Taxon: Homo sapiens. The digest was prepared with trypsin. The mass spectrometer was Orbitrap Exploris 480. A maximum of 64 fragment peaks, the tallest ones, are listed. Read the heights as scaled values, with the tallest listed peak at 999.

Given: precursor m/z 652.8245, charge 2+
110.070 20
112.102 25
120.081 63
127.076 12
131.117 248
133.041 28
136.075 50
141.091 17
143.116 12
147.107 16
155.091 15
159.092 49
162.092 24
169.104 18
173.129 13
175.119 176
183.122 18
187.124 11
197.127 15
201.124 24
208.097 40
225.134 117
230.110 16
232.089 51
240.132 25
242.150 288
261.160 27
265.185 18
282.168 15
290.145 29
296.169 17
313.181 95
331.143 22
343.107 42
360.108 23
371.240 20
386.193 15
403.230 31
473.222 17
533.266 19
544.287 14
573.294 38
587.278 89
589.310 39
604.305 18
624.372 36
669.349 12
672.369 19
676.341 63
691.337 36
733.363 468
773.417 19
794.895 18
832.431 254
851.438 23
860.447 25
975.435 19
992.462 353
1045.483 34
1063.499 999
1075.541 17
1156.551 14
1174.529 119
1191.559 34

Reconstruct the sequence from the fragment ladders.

The 2+ precursor at m/z 652.8245 corresponds to a neutral mass of 1303.634 Da.

y series (read from the C-terminus; start 19.018, water plus a proton):
y1 175.119: +156.101 = R
y2 290.145: +115.026 = D
y3 403.230: +113.085 = L/I
y4 589.310: +186.080 = W
y5 676.341: +87.031 = S
y6 733.363: +57.022 = G
y7 832.431: +99.068 = V
y8 992.462: +160.031 = C(+57.02)
y9 1063.499: +71.037 = A
y10 1191.559: +128.060 = Q
Step from the final y ion to the whole peptide (MH+): 113.08 = L/I

b-ion ladder, read starting at the N-terminus, from a single proton (1.007):
b2 242.150: +241.143 = tentatively L/I + Q, order unknown
b4 473.222: +231.072 = tentatively A + C(+57.02), order unknown

Matched to LQAC[+57.0215]VGSWLDR, 1303.634 Da calc. These steps cannot tell L from I.

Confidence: 99%
Assignments:
y1	175.119
y2	290.145
y3	403.230
y4	589.310
y5	676.341
y6	733.363
y7	832.431
y8	992.462
y9	1063.499
y10	1191.559
b2	242.150
b4	473.222
y8-NH3	975.435
y9-H2O	1045.483
y10-NH3	1174.529
y10-H2O++	587.278
internal AC[+57.0215]V	331.143
immonium C(cam)	133.041
immonium W	159.092